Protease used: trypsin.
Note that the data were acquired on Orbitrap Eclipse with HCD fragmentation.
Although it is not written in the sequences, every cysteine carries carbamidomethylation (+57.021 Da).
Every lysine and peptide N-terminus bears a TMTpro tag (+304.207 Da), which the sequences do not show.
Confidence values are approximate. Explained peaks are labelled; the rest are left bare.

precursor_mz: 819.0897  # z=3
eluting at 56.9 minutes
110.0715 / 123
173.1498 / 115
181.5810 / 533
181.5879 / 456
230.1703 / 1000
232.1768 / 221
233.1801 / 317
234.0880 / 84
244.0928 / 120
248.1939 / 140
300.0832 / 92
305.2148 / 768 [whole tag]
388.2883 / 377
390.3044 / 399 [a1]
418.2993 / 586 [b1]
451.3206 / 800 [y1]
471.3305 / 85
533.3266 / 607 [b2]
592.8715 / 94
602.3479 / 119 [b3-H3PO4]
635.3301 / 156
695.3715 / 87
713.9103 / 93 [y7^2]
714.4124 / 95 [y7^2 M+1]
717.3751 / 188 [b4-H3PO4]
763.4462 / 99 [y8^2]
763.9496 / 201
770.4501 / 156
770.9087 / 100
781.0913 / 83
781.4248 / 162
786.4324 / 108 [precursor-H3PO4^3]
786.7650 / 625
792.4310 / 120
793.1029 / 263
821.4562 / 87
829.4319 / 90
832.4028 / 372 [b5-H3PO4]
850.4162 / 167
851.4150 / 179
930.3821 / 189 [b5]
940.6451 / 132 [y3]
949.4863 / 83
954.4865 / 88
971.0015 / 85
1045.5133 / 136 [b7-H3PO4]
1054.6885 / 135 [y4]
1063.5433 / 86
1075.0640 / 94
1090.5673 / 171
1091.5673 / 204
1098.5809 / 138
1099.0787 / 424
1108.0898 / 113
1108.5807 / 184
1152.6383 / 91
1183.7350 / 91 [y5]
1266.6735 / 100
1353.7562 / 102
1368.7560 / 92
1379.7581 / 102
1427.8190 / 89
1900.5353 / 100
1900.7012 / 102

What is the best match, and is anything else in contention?
IDS(+79.97)DDVNEENGKK (confident)

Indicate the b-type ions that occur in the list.
b1, b2 and b5.

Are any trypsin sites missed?
The count is 1, after K12.

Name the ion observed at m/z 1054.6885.
The ion at m/z 1054.6885 is y4, corresponding to the last 4 residues (NGKK), charge 1+.

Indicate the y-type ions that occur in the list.
y1, y3, y4, y5, y7 and y8.